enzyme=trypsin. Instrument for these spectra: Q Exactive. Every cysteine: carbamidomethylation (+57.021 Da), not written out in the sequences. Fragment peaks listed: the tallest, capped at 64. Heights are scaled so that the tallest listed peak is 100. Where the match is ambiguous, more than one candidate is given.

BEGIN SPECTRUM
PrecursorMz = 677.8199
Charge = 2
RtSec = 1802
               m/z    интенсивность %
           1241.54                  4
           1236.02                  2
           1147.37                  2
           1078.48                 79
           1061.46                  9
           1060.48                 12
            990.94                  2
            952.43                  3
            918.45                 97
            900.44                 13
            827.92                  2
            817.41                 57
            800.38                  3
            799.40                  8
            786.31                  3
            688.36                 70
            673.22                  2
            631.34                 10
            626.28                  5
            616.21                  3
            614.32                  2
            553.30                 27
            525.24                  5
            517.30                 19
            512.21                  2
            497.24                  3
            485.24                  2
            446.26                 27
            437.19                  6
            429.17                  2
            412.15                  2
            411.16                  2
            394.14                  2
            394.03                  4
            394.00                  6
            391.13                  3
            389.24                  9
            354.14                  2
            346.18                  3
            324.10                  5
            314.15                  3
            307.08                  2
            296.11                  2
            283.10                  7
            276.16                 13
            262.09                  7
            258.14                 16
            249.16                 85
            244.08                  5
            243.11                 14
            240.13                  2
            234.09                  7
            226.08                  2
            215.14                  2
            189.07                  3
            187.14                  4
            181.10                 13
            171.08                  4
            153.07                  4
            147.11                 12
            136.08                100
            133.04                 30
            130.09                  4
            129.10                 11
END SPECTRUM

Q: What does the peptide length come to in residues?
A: A total of 12 residues.

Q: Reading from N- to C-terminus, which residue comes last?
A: That is lysine (K).

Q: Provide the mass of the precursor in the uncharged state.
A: 1353.625 Da, where the mass equals 2 times (m/z − 1.00728).

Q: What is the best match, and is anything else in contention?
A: LYCTEGNAGIEK (0.99)

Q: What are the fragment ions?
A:
129.10  y1-H2O
130.09  y1-NH3
133.04  imm. C(cam)
136.08  imm. Y
147.11  y1
234.09  int. CT-CO
243.11  int. GNA
244.08  int. CT-H2O
249.16  a2
258.14  y2-H2O
262.09  int. CT
276.16  y2
296.11  int. YC-CO
324.10  int. YC
389.24  y3
391.13  int. CTE
437.19  b3
446.26  y4
517.30  y5
614.32  y6-NH3
631.34  y6
688.36  y7
799.40  y8-H2O
800.38  y8-NH3
817.41  y8
900.44  y9-H2O
918.45  y9
1060.48  y10-H2O
1078.48  y10

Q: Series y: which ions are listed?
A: y1, y2, y3, y4, y5, y6, y7, y8, y9 and y10.